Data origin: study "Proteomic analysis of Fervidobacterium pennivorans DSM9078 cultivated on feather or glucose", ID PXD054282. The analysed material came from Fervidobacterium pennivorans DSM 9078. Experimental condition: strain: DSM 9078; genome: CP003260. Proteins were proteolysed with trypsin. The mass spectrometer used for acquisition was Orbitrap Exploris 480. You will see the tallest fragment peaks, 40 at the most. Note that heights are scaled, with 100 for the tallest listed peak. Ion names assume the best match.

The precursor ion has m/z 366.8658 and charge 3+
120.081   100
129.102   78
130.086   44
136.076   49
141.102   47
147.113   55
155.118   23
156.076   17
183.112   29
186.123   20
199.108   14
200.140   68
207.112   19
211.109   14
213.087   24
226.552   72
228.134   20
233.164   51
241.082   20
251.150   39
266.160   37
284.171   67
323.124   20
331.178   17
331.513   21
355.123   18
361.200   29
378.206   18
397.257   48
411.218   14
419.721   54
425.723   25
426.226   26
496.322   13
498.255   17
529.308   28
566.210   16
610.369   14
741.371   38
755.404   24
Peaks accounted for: 120.081 -> imm(F); 129.102 -> y1-H2O; 130.086 -> y1-NH3; 136.076 -> imm(Y); 147.113 -> y1; 233.164 -> a2; 411.218 -> y3; 419.721 -> y7 2+; 426.226 -> b7 2+; 498.255 -> y4; 741.371 -> y6
Candidate peptides:
#1 IFPDKSYTK (confidence 99%)
Modifications: none
Molecular formula: C52H79N11O15
Theoretical neutral mass: 1097.5757 Da
Precursor mass error: -0.1 ppm
Intensity explained: 39%
Bonds covered: 6 of 8
Protein match: Large ribosomal subunit protein uL16 (rplP, H9UD90)
Neutral mass: 1097.576 Da
Order not fixed by the main ion series: I1-F2, D4-K5